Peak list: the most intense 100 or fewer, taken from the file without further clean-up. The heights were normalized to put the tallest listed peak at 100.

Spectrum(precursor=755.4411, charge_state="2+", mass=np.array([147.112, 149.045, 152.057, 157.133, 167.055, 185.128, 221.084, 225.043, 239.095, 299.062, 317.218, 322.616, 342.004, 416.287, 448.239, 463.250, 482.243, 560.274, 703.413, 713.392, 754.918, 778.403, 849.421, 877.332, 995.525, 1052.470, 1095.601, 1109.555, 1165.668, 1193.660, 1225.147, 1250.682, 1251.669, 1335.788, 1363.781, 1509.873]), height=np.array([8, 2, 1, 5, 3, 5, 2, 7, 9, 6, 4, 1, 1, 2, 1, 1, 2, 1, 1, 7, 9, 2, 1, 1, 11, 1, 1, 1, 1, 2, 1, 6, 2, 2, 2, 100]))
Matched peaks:
147.112: y1
317.218: y3
416.287: y4
713.392: b7
995.525: b10
1193.660: b12
1250.682: b13
703.413: y14-NH3++
1165.668: a12
1509.873: prec
Candidate peptides:
1. SRGGILEPNAVVGIK (0.90)
Modifications: none
Chemical formula: C66H116N20O20
Precursor error: +0.1 ppm
Intensity explained: 66%
Bonds covered: 6 of 14

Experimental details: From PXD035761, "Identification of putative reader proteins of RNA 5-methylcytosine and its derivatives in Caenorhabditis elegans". The sample was obtained from Caenorhabditis elegans. Sample details: material: whole worm lysate, RNA bait pulldown; time: gravid adult; medium: NGM plates with E. coli HB101. Digestion of the proteins employed trypsin. Instrument = Q Exactive. The software merged each recognised isotope cluster into one peak at charge 1.